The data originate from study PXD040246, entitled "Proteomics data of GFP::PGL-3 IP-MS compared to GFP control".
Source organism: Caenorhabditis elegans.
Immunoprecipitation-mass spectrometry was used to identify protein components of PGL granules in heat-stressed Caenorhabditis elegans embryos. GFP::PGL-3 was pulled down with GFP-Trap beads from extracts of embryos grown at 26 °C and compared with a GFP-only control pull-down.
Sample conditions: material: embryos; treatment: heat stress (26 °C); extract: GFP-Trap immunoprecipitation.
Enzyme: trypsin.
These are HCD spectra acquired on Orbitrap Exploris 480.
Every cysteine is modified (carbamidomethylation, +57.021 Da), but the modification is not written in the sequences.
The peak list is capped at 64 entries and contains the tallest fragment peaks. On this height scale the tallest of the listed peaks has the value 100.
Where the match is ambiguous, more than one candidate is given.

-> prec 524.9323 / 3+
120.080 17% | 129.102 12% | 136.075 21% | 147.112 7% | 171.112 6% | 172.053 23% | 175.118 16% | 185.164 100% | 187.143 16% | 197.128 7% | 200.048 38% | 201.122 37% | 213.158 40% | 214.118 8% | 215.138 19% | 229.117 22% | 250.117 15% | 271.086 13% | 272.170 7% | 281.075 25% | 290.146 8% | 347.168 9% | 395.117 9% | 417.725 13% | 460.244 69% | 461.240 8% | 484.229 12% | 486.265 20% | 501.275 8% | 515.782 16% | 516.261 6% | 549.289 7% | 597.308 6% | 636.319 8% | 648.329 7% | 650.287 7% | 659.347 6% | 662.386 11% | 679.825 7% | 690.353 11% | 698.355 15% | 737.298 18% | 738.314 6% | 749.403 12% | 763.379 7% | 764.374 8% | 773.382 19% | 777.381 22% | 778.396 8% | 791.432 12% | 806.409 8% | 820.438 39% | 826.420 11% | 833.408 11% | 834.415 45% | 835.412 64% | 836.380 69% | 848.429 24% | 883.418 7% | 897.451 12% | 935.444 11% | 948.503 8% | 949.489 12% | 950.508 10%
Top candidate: LTSGGM(+15.99)LAQTLHGDR 0.90
Mods: oxidation on M6; Elemental formula: C64H109N21O23S; Monoisotopic mass: 1571.7726 Da; Explained intensity: 13%; Bonds covered: 10 of 14; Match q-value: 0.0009; Source protein: DEAD-box ATP-dependent RNA helicase rde-12 (rde-12, P90897); Taxon: Caenorhabditis elegans; Observed mass: 1571.775 Da; Order not fixed by the main ion series: L1-T2, G4-L7
Fragment ions:
y1: 175.118
y2: 290.146
y3: 347.168
y4: 484.229
y5: 597.308
y6: 698.355
y7: 826.420
y8: 897.451
y12^2+: 636.319
y13^2+: 679.825
b2: 215.138
b2-H2O: 197.128
a2: 187.143